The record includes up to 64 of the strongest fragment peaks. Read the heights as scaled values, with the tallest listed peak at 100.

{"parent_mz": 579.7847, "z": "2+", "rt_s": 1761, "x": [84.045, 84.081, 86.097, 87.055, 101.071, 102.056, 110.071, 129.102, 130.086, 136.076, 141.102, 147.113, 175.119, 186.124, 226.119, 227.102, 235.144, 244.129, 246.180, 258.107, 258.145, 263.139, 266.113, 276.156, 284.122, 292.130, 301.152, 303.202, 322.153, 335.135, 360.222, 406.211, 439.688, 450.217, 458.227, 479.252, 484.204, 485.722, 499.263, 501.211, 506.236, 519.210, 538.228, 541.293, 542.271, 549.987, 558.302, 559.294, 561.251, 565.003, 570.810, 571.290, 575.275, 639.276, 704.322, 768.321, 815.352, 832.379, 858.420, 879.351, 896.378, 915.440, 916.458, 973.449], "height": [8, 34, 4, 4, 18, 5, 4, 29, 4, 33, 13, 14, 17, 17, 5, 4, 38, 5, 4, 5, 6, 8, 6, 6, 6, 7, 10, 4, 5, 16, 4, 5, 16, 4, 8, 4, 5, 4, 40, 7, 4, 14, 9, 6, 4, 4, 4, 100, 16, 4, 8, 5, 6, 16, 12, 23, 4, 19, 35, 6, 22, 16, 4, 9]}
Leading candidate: KDPEQE(cam)VEK
How sure: 10%
Next best: KDPE(cam)QEVEK (prob. 10%); K(cam)DPEQEVEK (prob. 10%); none of these (prob. 70%)
Peaks accounted for (top candidate): 147.113 [y1 +K]; 276.156 [y2 +E]; 915.440 [y7]; 458.227 [y7 2+]; 244.129 [b2 +KD]; 129.102 [y1-H2O]; 130.086 [y1-NH3]; 258.145 [y2-H2O]; 226.119 [b2-H2O]; 227.102 [b2-NH3]; 84.045 [Imm-E-H2O]; 84.081 [Imm-K-NH3]; 101.071 [Imm-Q]; 102.056 [Imm-E]

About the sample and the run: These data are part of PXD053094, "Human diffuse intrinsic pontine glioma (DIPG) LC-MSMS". The sample is from Homo sapiens. Peptides were generated by digestion with trypsin. MS instrument: Q Exactive HF | fragmentation: HCD.